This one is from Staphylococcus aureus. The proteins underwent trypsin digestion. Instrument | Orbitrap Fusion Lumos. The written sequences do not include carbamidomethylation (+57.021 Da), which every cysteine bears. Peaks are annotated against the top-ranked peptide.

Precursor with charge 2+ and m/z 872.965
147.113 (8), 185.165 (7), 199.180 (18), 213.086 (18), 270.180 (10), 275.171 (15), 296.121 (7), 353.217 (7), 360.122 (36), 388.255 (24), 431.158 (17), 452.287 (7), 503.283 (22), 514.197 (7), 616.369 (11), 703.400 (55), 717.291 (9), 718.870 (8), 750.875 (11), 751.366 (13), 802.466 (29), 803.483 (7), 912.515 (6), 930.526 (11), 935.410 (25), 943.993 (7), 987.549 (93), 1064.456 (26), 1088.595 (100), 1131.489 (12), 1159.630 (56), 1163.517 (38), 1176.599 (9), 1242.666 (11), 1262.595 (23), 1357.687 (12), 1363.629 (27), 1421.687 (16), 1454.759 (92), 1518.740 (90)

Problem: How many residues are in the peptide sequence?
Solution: 17 residues.

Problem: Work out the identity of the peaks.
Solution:
147.113,y1
199.180,a2
213.086,int(PD)
275.171,y3
360.122,int(PDM[Oxidation])
388.255,y4
431.158,int(PDM[Oxidation]A)
503.283,y5
616.369,y6
703.400,y7
750.875,y15-H2O++
751.366,y15-NH3++
802.466,y8
912.515,y9-H2O
930.526,y9
987.549,y10
1088.595,y11
1159.630,y12
1242.666,y13-CH4SO
1421.687,y14
1518.740,y15

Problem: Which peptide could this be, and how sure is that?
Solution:
1) LIPDM[Oxidation]ATGQVSIDLGAK: almost certain, 99%

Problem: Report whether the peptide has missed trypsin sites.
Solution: None.

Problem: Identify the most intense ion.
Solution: The peak at m/z 1088.595 is the ion y11, which here means the last 11 residues (TGQVSIDLGAK), charge 1+.

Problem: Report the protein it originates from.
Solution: 3-oxoacyl-[acyl-carrier-protein] synthase 2 (fabF, Q5TKS0), residues 132 to 148; it is shared, with other genes numbering 5.

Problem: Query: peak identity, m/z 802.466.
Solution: The ion observed at m/z 802.466 is y8. It represents the last 8 residues (VSIDLGAK), charge 1+.